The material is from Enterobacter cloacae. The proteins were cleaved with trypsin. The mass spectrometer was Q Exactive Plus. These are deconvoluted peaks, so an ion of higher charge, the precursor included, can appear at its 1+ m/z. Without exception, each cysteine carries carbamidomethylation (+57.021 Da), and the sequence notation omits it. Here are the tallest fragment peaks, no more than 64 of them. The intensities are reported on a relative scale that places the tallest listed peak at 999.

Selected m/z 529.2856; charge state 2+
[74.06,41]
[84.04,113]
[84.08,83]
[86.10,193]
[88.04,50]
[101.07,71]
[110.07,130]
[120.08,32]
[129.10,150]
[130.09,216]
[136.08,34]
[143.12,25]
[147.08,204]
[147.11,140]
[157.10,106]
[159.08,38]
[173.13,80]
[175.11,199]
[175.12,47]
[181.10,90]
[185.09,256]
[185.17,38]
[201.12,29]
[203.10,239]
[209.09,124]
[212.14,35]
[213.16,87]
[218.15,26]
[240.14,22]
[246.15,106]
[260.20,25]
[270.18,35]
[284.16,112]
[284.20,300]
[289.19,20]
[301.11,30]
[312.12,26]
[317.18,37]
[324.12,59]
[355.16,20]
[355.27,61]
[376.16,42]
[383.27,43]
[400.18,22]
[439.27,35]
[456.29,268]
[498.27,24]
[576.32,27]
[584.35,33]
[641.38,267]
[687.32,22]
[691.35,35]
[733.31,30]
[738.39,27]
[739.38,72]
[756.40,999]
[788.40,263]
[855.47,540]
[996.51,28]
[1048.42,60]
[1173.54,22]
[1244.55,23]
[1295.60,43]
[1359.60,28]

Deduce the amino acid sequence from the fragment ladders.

The precursor has m/z 529.2856 and charge 2+, which gives a neutral mass of 1056.557 Da.

For the y series, read from the C-terminus and start from water plus a proton (19.018):
y1 175.12: +156.10 = R
y 456.29: +281.17 = a gap (residues unknown)
y 584.35: +128.06 = Q
y 641.38: +57.03 = G
y 756.40: +115.02 = tentatively D
y 855.47: +99.07 = V
Going from the last y ion to the whole peptide (MH+): 202.09 = a mass that would fit A + M, or T + T

These singly charged ions give only part of the sequence: <202.09>V<115.02>GQ<281.17>R.

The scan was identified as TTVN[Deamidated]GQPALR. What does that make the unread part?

Gap 202.09 -> TT (202.095)
Gap 115.02 -> N[Deamidated] (115.027)
Gap 281.17 -> PAL (281.174)
The peptide's calculated mass is 1056.556 Da.

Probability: 99%
Fragment ions:
74.06: a1+
84.04: Imm-Q-NH3
86.10: Imm-L/I
101.07: Imm-Q
173.13: int(TV-CO)
175.11: a2+
175.12: y1+
185.09: b2-H2O+
201.12: int(TV)
203.10: b2+
284.16: b3-H2O+
301.11: int(N[Deamidated]GQ)
400.18: int(VN[Deamidated]GQ)
439.27: y4-NH3+
456.29: y4+
584.35: y5+
641.38: y6+
739.38: y7-NH3+
756.40: y7+
855.47: y8+